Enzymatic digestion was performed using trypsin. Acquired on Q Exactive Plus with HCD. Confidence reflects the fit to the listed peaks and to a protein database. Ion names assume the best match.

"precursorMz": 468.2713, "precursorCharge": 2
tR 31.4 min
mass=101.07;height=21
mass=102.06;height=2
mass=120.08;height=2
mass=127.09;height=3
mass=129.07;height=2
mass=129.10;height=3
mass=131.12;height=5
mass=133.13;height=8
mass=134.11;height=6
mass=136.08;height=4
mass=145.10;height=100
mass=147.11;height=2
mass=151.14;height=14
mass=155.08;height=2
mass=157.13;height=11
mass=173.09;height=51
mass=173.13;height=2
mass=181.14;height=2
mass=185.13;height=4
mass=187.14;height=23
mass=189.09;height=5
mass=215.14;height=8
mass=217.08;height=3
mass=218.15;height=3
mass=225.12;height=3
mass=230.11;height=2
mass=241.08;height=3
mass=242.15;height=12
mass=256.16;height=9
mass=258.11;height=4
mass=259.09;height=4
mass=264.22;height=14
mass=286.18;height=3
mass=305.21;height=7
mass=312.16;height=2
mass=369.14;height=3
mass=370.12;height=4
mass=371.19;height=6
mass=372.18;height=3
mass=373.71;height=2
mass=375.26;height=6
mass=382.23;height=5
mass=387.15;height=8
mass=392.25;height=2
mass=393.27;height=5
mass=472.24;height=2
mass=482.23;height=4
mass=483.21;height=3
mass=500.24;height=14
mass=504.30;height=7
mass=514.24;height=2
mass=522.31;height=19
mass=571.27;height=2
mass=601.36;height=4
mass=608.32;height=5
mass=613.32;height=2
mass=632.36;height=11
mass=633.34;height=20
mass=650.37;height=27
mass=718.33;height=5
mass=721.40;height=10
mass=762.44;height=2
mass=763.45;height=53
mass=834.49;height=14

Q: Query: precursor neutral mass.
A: 934.528 Da, calculated as (m/z − 1.00728) × 2.

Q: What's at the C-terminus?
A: That is lysine (K).

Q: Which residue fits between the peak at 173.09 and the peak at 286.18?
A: Delta = 113.09; match: leucine or isoleucine (L/I) (residue mass 113.08).

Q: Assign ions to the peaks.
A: 145.10: a2; 763.45: y6; 173.09: b2; 650.37: y5; 101.07: Imm-Q; 633.34: y5-NH3; 522.31: y4; 151.14: y1; 264.22: y2; 834.49: y7; 500.24: internal LQEE; 242.15: internal LQ; 632.36: y5-H2O; 157.13: internal AL-CO; 133.13: y1-H2O; 387.15: internal QEE; 504.30: y4-H2O; 134.11: y1-NH3; 371.19: internal LQE; 375.26: y3-H2O; 393.27: y3; 382.23: y6++; 259.09: internal EE; 258.11: internal QE; 185.13: internal AL; 241.08: internal EE-H2O; 372.18: internal EEI; 286.18: b3; 369.14: internal QEE-H2O; 102.06: Imm-E; 155.08: b2-H2O; 230.11: internal QE-CO; 373.71: y6-NH3++

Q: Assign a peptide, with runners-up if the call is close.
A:
1. TALQEEIK(+4), probability 99%

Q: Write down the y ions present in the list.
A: y1, y2, y3, y4, y5, y6 and y7.